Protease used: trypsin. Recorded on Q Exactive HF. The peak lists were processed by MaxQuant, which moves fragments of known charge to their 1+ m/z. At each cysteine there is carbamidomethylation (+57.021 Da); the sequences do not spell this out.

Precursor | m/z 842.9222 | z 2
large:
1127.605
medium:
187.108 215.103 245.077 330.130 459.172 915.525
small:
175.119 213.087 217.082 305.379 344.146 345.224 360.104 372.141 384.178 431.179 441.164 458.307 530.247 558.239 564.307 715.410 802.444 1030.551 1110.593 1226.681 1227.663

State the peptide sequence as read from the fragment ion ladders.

The neutral mass calculated from the precursor m/z 842.9222 and charge 2+ is 1683.830 Da.

y series, reading in from the C-terminus, initial value water plus a proton (19.018):
y1 175.119: +156.101 = R
y3 345.224: +170.105 = a gap that could be A + V, or G + L/I
y4 458.307: +113.083 = L/I
y6 715.410: +257.103 = a gap that could be A + W, or C(+57.02) + P, or E + Q
y7 802.444: +87.034 = S
y8 915.525: +113.081 = L/I
y9 1030.551: +115.026 = D
y10 1127.605: +97.054 = P
y11 1226.681: +99.076 = V
Spacing between the final y ion and MH+: 458.16 = a gap (residues unknown)

Start at 1.007 (a proton) and follow the b series from the N-terminus:
b2 215.103: +214.096 = a gap that could be D + V
b3 330.130: +115.027 = D
b4 459.172: +129.042 = E
b5 558.239: +99.067 = V

Partial sequence: <gap 214.096>DEVPDLS<gap 257.103>L<gap 170.105>R. Mass does not tell L from I, so L stands for either.

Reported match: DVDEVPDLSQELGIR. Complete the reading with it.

Gap 214.096 -> DV (214.095)
Gap 257.103 -> QE (257.101)
Gap 170.105 -> GI (170.106)
Whole peptide: calculated 1683.832 Da, measured 1683.830.

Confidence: firm
Fragment matches: y(10) 1127.605 | b(4) 459.172 | int DE 245.077 | b(3) 330.130 | y(8) 915.525 | a(2) 187.108 | b(2) 215.103 | int VDE 344.146 | y(7) 802.444 | a(4) 431.179 | y(11) 1226.681 | y(3) 345.224 | int DE-CO 217.082 | y(1) 175.119 | y(4) 458.307 | int PD 213.087 | y(10)^2 564.307 | b(5) 558.239 | a(5) 530.247 | y(9) 1030.551 | y(6) 715.410 | b(4)-H2O 441.164